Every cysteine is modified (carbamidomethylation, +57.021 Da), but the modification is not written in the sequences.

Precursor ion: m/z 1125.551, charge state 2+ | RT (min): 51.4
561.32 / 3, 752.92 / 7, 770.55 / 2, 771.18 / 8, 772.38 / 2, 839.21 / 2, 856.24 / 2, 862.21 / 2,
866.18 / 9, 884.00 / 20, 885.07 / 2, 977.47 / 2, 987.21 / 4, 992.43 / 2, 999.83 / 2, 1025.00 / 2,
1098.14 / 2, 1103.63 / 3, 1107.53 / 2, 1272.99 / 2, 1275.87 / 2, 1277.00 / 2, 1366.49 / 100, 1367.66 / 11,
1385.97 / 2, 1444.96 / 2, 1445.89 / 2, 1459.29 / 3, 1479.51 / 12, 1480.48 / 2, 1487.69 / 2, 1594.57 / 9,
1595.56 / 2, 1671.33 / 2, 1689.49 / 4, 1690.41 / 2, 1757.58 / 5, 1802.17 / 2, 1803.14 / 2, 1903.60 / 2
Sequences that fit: {"YISEYDLPEYDAMVLTLSK": "99%"}
Modifications: none
Chemical formula: C103H156N20O34S
Share of listed intensity explained: 83%
Cleavages seen: 9 of 18
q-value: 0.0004
Source protein: Aspartyl/glutamyl-tRNA(Asn/Gln) amidotransferase subunit B (gatB, A0A2T5IMB8)
Explained peaks: 561.32 (y5); 752.92 (b6-H2O); 771.18 (b6); 856.24 (a7); 862.21 (y8); 866.18 (b7-H2O); 884.00 (b7); 885.07 (b7 isotope); 987.21 (y17++); 1366.49 (y12); 1367.66 (y12 isotope); 1459.29 (b12); 1479.51 (y13); 1480.48 (y13 isotope); 1594.57 (y14); 1595.56 (y14 isotope); 1689.49 (b14); 1690.41 (b14 isotope); 1757.58 (y15); 1903.60 (b16)

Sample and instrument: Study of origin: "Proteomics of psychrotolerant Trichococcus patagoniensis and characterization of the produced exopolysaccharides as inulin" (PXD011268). Organism: Trichococcus patagoniensis. Experimental condition: strain: DSM 18806T; material: cells; treatment: growth at 30 °C; extract: French press lysate, in-gel tryptic digest; fraction: gel slice b. Digest: trypsin. MS instrument: LTQ Orbitrap | fragmentation: CID. Expect fragment mass errors of up to 0.5 m/z.